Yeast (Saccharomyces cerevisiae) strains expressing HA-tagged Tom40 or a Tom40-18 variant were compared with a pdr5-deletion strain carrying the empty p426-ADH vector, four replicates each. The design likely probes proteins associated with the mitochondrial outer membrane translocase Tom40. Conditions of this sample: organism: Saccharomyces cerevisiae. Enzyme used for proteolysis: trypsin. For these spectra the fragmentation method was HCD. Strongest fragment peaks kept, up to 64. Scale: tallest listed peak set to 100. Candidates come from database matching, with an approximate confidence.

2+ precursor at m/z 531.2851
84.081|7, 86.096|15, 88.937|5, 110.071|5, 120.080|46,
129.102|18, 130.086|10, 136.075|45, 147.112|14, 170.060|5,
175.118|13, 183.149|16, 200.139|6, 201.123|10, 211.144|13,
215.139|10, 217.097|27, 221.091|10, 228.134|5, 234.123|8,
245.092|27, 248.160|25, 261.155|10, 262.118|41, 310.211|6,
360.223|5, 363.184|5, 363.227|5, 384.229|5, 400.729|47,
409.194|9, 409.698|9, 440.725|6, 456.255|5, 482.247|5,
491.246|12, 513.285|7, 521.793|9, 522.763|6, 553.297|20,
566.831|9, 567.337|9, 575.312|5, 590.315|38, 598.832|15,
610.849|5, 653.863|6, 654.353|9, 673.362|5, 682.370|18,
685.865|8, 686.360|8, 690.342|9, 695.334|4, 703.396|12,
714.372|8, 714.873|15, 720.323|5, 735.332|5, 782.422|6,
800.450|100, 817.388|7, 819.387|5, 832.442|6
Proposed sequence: FNPIVQDTK
Match probability: 99%
Could also be: none close
Chemical formula: C48H76N12O15
Theoretical neutral mass: 1060.5553 Da
Mass error: +0.3 ppm
Matched intensity: 57%
Bond coverage: 7 of 8
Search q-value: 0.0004
Observed mass: 1060.556 Da
Interpreted peaks: imm. K-NH3 at 84.081 | imm. L/I at 86.096 | imm. F at 120.080 | y1-H2O at 129.102 | y1-NH3 at 130.086 | y1 at 147.112 | internal PI-CO at 183.149 | internal VQ-CO at 200.139 | internal PI at 211.144 | internal VQ at 228.134 | a2 at 234.123 | b2-NH3 at 245.092 | y2 at 248.160 | b2 at 262.118 | internal PIV at 310.211 | y3 at 363.184 | y7++ at 400.729 | y4 at 491.246 | internal PIVQD at 553.297 | y5 at 590.315 | y6 at 703.396 | y7 at 800.450